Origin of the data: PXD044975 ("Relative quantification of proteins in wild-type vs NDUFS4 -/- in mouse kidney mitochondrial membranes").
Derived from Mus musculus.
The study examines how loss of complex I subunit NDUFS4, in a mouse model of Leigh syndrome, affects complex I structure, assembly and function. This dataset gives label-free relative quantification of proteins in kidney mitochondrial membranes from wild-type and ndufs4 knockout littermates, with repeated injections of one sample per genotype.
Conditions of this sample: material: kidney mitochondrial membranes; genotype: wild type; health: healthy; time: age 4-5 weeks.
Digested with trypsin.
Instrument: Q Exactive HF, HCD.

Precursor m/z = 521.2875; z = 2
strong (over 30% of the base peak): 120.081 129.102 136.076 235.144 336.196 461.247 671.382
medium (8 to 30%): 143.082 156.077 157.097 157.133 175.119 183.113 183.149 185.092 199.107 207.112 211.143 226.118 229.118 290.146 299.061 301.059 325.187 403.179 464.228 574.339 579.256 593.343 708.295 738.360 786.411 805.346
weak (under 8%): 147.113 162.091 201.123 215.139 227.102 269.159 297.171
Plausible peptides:
  AAIDPLGAASR [99%]
Chemical formula: C44H76N14O15
Calculated mass: 1040.5615 Da
Error: -1.0 ppm
Matched intensity: 32%
Bonds covered: 5 of 10
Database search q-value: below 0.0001
Precursor neutral mass: 1040.560 Da
Specificity: one end was not made by the enzyme
Explained peaks: y7 at 671.382, y5 at 461.247, y7^2+ at 336.196, y1 at 175.119, y8 at 786.411, b2 at 143.082